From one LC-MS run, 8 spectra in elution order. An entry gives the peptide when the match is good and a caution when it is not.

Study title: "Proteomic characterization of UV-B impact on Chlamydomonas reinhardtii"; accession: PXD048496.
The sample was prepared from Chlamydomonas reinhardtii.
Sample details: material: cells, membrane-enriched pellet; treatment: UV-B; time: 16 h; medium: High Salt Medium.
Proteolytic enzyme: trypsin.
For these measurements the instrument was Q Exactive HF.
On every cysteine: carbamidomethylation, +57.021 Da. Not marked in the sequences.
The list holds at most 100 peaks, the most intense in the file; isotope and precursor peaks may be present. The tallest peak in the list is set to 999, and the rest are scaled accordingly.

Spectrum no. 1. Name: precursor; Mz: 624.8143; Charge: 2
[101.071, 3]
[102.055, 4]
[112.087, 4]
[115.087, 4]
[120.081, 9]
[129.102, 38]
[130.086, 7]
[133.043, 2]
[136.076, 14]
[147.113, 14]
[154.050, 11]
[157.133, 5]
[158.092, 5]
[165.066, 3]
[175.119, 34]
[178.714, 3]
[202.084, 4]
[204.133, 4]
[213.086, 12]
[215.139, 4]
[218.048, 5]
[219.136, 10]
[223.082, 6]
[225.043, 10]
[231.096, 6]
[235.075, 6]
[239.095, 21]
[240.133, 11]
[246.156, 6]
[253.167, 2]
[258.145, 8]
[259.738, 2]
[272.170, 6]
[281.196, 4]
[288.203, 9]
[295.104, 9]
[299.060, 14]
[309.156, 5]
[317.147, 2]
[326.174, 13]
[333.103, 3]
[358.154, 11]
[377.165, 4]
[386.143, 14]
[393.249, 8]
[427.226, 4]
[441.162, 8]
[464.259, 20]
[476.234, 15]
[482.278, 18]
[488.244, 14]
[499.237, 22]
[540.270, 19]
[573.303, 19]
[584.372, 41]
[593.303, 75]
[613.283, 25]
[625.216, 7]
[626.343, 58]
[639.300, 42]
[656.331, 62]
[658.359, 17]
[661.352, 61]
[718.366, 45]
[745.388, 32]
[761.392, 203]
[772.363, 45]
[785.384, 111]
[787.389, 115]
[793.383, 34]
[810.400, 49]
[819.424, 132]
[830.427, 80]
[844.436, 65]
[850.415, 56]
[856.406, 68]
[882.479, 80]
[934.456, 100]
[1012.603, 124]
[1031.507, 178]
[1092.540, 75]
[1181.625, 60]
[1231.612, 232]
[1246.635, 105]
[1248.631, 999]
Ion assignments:
  1248.631 precursor+
  761.392 y7+
  785.384 b7+
  593.303 y5+
  856.406 b8+
  656.331 b6+
  639.300 b6-NH3+
  175.119 y1+
  464.259 y4+
  488.244 b4+
  213.086 b2-H2O+
  120.081 immonium F
  231.096 b2+
  158.092 y1-NH3+
  102.055 a1+
  112.087 immonium R-NH3
ID: [Formyl]-TTEKPAEAAFR (40%)
Measured neutral mass: 1247.614 Da

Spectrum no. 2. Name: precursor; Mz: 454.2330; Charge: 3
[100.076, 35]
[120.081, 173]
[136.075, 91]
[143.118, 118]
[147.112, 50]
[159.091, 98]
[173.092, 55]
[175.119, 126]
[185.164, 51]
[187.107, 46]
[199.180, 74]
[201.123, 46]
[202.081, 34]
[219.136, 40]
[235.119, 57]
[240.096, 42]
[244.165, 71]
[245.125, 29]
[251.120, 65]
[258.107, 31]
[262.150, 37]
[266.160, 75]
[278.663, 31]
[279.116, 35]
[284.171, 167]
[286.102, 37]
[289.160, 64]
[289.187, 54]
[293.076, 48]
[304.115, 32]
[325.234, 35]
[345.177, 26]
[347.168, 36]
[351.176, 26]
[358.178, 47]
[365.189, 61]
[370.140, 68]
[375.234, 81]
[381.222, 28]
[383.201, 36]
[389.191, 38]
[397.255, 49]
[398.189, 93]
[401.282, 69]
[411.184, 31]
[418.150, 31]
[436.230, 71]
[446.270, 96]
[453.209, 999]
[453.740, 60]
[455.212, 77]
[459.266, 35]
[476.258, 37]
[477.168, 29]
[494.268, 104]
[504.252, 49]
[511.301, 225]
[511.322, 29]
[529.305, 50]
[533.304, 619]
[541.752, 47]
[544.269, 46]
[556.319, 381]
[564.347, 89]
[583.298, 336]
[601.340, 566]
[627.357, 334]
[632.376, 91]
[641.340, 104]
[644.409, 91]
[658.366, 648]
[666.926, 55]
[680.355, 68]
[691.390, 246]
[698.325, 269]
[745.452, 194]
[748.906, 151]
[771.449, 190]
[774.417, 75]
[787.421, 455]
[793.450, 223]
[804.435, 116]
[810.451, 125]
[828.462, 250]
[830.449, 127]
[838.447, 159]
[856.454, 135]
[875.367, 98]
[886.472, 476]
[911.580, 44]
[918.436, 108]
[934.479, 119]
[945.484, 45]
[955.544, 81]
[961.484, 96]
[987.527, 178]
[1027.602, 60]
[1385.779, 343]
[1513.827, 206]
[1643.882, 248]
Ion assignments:
  658.366 y5+
  886.472 y7+
  511.301 y4+
  771.449 y6+
  987.527 y8+
  120.081 immonium F
  284.171 y2+
  494.268 y8++
  641.340 y5-NH3+
  266.160 y2-H2O+
  173.092 b2+
  147.112 y1+
  397.255 y3+
  286.102 STD-H2O internal
  304.115 STD internal
ID: ATNSTDIFNIHK (99%)
Intensity explained: 20%; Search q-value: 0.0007; Source protein: NADH:ubiquinone oxidoreductase 24 kD subunit (CHLRE_10g450400v5, Q6V9B3); Measured neutral mass: 1359.677 Da

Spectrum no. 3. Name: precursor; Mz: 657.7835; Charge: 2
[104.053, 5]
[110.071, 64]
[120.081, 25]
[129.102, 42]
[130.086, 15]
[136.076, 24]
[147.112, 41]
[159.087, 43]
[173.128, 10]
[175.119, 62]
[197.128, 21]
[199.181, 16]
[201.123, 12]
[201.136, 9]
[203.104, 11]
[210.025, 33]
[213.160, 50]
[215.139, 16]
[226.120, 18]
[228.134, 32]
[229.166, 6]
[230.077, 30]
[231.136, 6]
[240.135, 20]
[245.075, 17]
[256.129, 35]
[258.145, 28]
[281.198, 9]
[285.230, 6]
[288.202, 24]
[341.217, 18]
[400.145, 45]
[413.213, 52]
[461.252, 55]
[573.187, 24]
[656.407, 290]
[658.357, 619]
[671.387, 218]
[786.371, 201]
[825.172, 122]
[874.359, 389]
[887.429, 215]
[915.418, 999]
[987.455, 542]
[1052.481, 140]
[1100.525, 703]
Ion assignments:
  915.418 b7+
  887.429 a7+
  786.371 b6+
  1052.481 b8+
  110.071 immonium H
  413.213 b3+
  400.145 y3+
  120.081 immonium F
  245.075 y2-H2O+
ID: [Formyl]-LRDPFEEHED (35%)
Measured neutral mass: 1313.552 Da

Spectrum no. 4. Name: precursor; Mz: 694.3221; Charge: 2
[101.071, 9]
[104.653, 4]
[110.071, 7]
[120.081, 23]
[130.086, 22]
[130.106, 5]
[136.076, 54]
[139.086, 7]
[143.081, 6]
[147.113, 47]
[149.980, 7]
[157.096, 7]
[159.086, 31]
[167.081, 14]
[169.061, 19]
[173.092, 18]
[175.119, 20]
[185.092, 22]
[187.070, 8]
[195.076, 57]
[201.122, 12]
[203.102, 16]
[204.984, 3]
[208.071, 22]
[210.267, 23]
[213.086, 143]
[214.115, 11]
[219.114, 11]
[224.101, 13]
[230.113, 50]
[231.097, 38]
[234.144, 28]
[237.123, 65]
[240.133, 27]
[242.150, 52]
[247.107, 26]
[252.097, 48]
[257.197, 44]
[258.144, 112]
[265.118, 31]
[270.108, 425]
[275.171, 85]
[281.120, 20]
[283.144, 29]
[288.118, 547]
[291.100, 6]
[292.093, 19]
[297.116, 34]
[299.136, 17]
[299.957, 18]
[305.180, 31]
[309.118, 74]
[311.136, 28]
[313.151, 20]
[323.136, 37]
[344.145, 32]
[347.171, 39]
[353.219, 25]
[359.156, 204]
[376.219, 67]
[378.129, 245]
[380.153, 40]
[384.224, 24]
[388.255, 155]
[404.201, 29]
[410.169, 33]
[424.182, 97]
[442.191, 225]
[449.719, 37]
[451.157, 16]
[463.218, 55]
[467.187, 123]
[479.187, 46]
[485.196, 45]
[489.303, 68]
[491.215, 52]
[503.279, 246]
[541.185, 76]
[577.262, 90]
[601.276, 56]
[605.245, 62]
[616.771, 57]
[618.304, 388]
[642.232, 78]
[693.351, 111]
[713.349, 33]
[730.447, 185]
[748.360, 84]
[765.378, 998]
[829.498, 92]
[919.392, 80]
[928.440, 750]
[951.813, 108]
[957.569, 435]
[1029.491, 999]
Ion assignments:
  1029.491 y8+
  765.378 y6+
  928.440 y7+
  288.118 b3+
  270.108 b3-H2O+
  618.304 y5+
  503.279 y4+
  378.129 FDD internal
  442.191 b5-H2O+
  359.156 b4+
  388.255 y3+
  213.086 b2-H2O+
  258.144 y2-NH3+
  275.171 y2+
  237.123 TY-CO internal
  601.276 y5-NH3+
  136.076 immonium Y
  242.150 LQ internal
  491.215 FDDL internal
  230.113 TGA internal
  147.113 y1+
  231.097 b2+
  344.145 DDL internal
  265.118 TY internal
  283.144 YF-CO internal
  311.136 YF internal
  247.107 TY-H2O internal
  120.081 immonium F
  130.086 y1-NH3+
  173.092 AT internal
  203.102 a2+
  101.071 immonium Q
ID: [Formyl]-TTGATYFDDLQK (90%)
Intensity explained: 68%; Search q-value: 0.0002; Source protein: Photosystem I reaction center subunit V, chloroplastic (PSAG, P14224); Measured neutral mass: 1386.630 Da

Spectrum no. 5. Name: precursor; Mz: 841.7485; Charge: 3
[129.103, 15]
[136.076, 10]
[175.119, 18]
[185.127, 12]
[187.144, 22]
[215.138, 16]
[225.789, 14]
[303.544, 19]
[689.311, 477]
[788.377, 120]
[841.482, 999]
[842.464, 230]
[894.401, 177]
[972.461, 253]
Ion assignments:
  689.311 y6+
  972.461 y9+
  788.377 y7+
  187.144 a2+
  215.138 b2+
  129.103 y1-H2O+
  185.127 AL internal
  136.076 immonium Y
ID: TIYTLQALSTGSGDAAPSVPTDDNK isolated at M+1 (60%)
Measured neutral mass: 2522.224 Da (M+1 peak)

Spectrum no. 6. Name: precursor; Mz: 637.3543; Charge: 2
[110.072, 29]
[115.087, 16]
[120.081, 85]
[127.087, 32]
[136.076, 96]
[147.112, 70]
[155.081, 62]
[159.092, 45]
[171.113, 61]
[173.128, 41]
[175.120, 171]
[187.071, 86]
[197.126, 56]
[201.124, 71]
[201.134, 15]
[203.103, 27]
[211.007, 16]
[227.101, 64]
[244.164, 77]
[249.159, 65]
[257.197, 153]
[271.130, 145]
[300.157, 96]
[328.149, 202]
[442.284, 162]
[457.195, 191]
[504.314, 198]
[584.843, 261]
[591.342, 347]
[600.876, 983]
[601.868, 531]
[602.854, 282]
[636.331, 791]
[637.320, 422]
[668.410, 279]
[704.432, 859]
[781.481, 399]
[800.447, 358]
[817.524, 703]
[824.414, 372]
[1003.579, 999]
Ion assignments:
  1003.579 y10+
  704.432 y7+
  817.524 y8+
  591.342 y6+
  328.149 b3+
  504.314 y5+
  457.195 b4+
  257.197 y2-H2O+
  271.130 b2+
  300.157 a3+
  187.071 GE internal
  201.124 LS internal
  147.112 y1+
  171.113 IG internal
  173.128 LS-CO internal
ID: [Formyl]-EIGEILSTAGKK (85%)
Intensity explained: 43%; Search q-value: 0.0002; Source protein: Uncharacterized protein (CHLRE_11g467535v5, A8JF47); Measured neutral mass: 1272.694 Da

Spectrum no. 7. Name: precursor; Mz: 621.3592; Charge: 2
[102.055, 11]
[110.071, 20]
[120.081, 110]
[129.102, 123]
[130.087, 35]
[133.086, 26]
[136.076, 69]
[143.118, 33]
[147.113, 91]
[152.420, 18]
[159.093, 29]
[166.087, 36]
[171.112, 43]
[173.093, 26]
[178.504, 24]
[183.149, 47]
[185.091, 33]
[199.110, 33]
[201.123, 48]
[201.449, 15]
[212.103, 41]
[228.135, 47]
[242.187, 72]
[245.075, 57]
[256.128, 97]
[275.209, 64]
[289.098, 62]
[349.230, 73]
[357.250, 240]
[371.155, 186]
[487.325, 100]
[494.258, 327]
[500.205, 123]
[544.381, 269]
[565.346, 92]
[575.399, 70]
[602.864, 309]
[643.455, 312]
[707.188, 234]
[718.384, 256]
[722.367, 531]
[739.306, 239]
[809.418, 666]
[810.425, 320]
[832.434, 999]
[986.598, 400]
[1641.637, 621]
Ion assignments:
  986.598 y9+
  643.455 y6+
  544.381 y5+
  371.155 b3+
  129.102 y1-H2O+
  500.205 b4+
  256.128 b2+
  147.113 y1+
  275.209 y2+
  228.135 a2+
  130.087 y1-NH3+
  102.055 immonium E
ID: [Formyl]-NIDEVVGVLKK (90%)
Intensity explained: 23%; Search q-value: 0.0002; Source protein: Coatomer subunit beta (CHLRE_04g217921v5, A0A2K3DTG4); Measured neutral mass: 1240.704 Da

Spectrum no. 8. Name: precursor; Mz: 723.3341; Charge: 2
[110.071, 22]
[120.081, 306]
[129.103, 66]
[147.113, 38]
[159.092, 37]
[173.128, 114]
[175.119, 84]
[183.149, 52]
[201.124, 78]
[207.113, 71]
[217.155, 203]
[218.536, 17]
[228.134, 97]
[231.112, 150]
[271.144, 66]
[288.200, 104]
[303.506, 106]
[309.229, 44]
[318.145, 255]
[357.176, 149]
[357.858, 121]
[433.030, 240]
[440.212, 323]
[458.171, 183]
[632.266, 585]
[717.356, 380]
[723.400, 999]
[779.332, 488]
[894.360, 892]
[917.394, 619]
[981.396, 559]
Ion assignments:
  894.360 b8+
  917.394 b9-CH4SO+
  632.266 b6+
  981.396 b9+
  779.332 b7+
  440.212 b4-CH4SO+
  120.081 immonium F
  217.155 y2+
  357.176 b3+
  173.128 TV-CO internal
  201.124 TV internal
  129.103 a1+
ID: [Formyl]-KEAM[Oxidation]GAFDSFTVV (90%)
Intensity explained: 59%; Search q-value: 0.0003; Source protein: Oxygen-evolving enhancer protein 2, chloroplastic (PSBP, P11471); Measured neutral mass: 1444.654 Da